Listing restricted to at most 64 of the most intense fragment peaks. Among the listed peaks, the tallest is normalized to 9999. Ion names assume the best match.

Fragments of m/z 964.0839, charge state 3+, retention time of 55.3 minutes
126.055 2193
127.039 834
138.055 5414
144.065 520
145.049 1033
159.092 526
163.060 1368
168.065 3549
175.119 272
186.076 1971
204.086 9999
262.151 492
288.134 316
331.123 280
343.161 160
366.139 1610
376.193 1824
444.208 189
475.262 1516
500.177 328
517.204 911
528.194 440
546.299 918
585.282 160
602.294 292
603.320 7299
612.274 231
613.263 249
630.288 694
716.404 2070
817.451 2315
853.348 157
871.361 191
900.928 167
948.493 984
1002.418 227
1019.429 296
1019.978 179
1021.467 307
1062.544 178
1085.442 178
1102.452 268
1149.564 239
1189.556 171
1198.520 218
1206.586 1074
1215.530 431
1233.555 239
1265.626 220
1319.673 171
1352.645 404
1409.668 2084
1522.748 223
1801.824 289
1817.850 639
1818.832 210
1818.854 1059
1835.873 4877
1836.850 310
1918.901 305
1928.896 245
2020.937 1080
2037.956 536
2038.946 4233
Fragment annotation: 175.119 [y1], 262.151 [y2], 376.193 [y3], 475.262 [y4], 546.299 [y5], 603.320 [y6], 716.404 [y7], 817.451 [y8], 948.493 [y9], 1062.544 [y10], 1149.564 [y11], 1206.586 [y12], 1319.673 [y13], 288.134 [b2], 517.204 [b4], 630.288 [b5], 1019.429 [b9], 1233.555 [b11], 1189.556 [y12-NH3], 500.177 [b4-NH3], 612.274 [b5-H2O], 613.263 [b5-NH3], 871.361 [b8-NH3], 1102.452 [b10-H2O], 602.294 [a5], 138.055 [oxonium HexNAc fragment], 144.065 [oxonium HexNAc fragment], 168.065 [oxonium HexNAc-2H2O], 186.076 [oxonium HexNAc-H2O], 204.086 [oxonium HexNAc], 366.139 [oxonium HexHexNAc], 528.194 [oxonium Hex2HexNAc], 1019.978 [Y1++], 1835.873 [Y0], 2038.946 [Y1], 331.123 [int(TND)], 343.161 [int(NDL)], 444.208 [int(TNDL)], 159.092 [W immonium]
Suggested sequence: WTNDLGSN(HexNAc2Hex4)MTIGAVNSR - strong, 90%
Modified residues: an N-glycan of composition HexNAc2Hex4 on N8
Monoisotopic mass: 2889.2332 Da
Error: -1.2 ppm
Explained intensity: 79%
Bonds covered: 14 of 16
Measured neutral mass: 2889.230 Da
Residues the ladder does not order: W1-T2, N3-D4

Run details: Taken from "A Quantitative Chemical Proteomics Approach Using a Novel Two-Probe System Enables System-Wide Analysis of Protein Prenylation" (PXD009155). Organisms in this study: Homo sapiens and Mus musculus. The protease used was trypsin. Spectrometer: Q Exactive.